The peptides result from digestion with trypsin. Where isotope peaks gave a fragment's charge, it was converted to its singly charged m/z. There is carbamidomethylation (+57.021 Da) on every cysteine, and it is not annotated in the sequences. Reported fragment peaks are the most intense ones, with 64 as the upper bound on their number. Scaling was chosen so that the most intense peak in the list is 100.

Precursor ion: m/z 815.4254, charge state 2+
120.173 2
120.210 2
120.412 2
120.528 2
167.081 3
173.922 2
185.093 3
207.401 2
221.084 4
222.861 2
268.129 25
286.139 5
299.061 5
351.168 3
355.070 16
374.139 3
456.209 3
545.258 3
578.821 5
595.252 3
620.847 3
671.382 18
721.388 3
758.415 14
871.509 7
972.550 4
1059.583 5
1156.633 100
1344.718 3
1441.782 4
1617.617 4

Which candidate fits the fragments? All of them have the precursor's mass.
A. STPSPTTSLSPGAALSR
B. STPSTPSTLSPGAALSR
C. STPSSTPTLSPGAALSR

B. The number of matched b and y ions is 8 for A, 11 for B and 8 for C.

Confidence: 0.99
Identified fragments: 1156.633 = y12 | 268.129 = b3-H2O | 671.382 = y7 | 758.415 = y8 | 871.509 = y9 | 286.139 = b3 | 1059.583 = y11 | 578.821 = y12++ | 1441.782 = y15 | 972.550 = y10 | 721.388 = y15++ | 185.093 = int PS | 456.209 = b5-H2O | 1344.718 = y14 | 167.081 = int PS-H2O